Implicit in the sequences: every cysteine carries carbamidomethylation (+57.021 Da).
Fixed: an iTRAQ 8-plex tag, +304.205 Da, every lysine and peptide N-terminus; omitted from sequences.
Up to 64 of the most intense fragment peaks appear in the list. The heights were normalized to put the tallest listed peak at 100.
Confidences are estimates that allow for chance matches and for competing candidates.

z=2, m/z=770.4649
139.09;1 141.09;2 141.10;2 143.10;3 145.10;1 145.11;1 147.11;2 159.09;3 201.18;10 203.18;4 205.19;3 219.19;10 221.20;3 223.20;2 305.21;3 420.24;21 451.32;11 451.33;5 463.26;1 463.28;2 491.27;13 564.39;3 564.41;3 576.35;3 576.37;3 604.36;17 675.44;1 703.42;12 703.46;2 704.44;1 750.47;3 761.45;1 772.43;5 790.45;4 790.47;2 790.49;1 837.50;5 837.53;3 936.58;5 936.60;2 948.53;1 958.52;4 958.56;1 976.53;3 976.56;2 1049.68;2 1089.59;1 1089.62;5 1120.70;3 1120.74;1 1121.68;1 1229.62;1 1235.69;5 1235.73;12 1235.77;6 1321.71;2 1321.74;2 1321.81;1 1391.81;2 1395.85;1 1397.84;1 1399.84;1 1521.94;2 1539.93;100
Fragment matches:
451.32 → y1
564.41 → y2
750.47 → y3
837.50 → y4
936.58 → y5
1049.68 → y6
1120.70 → y7
420.24 → b1
491.27 → b2
604.36 → b3
703.42 → b4
790.47 → b5
976.53 → b6
1089.62 → b7
958.52 → b6-H2O
463.28 → a2
576.37 → a3
1539.93 → p
159.09 → immonium W
Suggested sequence: DAIVSWIK
Posterior probability: 99%
Also possible: none close
Mods: only the fixed ones
Precursor error: -8.4 ppm
Matched intensity: 63%
Neutral mass: 1538.915 Da
Stretches of unproven order: none

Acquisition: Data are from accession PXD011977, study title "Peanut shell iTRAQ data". Sampled organism(s): Arachis hypogaea. The sample: run type: fraction series; material: shell; extract: high-pH reversed-phase peptide fraction; itraq channels: mixed treatment conditions. Digestion of the proteins employed trypsin. Which instrument? TripleTOF 5600.